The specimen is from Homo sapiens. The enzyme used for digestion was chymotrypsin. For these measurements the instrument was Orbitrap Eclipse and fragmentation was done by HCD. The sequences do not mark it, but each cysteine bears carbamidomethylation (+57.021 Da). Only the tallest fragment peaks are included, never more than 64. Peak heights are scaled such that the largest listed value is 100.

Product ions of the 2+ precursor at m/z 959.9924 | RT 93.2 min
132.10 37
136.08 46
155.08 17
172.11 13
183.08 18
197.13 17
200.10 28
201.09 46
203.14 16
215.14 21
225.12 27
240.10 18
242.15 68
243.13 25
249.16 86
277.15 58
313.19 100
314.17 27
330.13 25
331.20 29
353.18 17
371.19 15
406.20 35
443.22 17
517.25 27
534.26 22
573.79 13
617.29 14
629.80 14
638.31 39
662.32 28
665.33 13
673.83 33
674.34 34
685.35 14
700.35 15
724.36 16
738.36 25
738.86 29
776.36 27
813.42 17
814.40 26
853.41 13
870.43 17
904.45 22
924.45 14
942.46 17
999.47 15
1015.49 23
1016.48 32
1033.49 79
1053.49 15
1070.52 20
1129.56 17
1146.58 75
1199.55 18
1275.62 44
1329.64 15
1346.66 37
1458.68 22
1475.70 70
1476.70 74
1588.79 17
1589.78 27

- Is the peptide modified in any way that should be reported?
  No modifications to list.

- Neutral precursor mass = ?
  The neutral mass is 1917.970 Da, from (m/z − 1.00728) × 2.

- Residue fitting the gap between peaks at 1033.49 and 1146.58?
  A difference of 113.09 is observed; it matches leucine or isoleucine (L/I), residue mass 113.08.

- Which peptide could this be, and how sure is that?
  YLEQQNKEIEAEIQAL
Chance of being right: 99%

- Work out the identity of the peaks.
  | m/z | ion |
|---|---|
| 313.19 | y3-H2O |
| 249.16 | a2 |
| 1033.49 | b8 |
| 1146.58 | b9 |
| 1476.70 | b12 13C |
| 1475.70 | b12 |
| 242.15 | int(IQ) |
| 277.15 | b2 |
| 201.09 | int(EA) |
| 136.08 | imm(Y) |
| 1275.62 | b10 |
| 638.31 | b10^2+ |
| 1346.66 | b11 |
| 132.10 | y1 |
| 406.20 | b3 |
| 674.34 | b11^2+ 13C |
| 673.83 | b11^2+ |
| 331.20 | y3 |
| 738.86 | b12^2+ 13C |
| 200.10 | int(QA) |
| 662.32 | b5 |
| 517.25 | b8^2+ |
| 314.17 | y3-NH3 |
| 1589.78 | b13 13C |
| 776.36 | b6 |
| 225.12 | int(LE-H2O) |
| 738.36 | b12^2+ |
| 243.13 | int(LE) |
| 330.13 | int(EAE) |
| 1015.49 | b8-H2O |
| 1458.68 | b12-NH3 |
| 904.45 | b7 |
| 534.26 | b4 |
| 215.14 | int(LE-CO) |
| 183.08 | int(EA-H2O) |
| 1588.79 | b13 |
| 1129.56 | b9-NH3 |
| 353.18 | int(LEQ-H2O) |
| 443.22 | int(EIEA) |
| 203.14 | y2 |
| 371.19 | int(LEQ) |
| 1329.64 | b11-NH3 |
| 629.80 | b10-NH3^2+ |
| 665.33 | b11-NH3^2+ |
| 172.11 | int(QA-CO) |
| 573.79 | b9^2+ |

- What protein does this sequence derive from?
  Neurofilament medium polypeptide (NEFM, P07197), residues 121 to 136.

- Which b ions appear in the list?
  b2, b3, b4, b5, b6, b7, b8, b9, b10, b11, b12 and b13.

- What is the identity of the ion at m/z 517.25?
  The annotation at m/z 517.25 is b8^2+, which stands for the first 8 residues (YLEQQNKE), charge 2+.

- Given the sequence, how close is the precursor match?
  Calculation gives m/z 959.9915, hence an error of +1.0 ppm.